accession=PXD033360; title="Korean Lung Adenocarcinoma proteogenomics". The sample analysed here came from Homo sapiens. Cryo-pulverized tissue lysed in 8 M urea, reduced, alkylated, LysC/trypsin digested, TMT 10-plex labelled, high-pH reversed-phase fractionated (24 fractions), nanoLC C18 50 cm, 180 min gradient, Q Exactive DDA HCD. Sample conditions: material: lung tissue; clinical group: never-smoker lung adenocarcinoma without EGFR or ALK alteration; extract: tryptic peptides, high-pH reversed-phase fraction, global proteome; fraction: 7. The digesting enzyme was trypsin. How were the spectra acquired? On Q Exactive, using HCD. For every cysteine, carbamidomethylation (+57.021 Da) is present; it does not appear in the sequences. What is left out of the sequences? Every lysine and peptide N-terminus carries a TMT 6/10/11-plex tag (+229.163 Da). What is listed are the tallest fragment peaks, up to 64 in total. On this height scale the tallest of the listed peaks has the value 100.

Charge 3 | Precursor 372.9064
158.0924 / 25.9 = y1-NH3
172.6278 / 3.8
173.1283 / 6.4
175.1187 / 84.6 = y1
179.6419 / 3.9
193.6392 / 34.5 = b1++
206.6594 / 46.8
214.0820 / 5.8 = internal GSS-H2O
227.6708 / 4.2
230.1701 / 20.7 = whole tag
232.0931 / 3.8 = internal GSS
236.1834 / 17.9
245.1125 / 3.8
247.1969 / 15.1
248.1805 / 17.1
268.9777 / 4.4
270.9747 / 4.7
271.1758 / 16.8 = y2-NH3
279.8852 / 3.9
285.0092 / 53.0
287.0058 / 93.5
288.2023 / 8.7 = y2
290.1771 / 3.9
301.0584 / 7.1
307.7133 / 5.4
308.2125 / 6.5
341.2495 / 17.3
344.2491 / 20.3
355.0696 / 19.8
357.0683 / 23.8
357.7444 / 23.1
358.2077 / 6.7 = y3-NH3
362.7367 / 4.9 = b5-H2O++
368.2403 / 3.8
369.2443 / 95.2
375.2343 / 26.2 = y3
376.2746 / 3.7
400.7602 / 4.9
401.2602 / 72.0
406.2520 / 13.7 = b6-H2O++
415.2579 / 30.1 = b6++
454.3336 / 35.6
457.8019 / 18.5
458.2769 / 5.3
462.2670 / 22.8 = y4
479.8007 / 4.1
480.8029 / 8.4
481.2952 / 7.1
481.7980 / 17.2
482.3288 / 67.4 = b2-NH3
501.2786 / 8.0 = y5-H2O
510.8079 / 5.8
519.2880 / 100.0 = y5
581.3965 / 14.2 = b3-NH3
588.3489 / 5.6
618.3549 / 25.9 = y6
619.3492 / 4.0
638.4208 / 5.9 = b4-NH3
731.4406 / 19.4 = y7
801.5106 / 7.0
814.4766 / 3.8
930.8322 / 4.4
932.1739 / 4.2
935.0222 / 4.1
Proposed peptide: RLVGSSLR
Confidence in the match: 99%
Elemental formula: C45[13C]4H90N15[15N]O13; Monoisotopic mass: 1115.6978 Da; Precursor mass error: -0.4 ppm; Cleavages seen: 7 of 7; Species: Homo sapiens; Order not shown by the fragments: none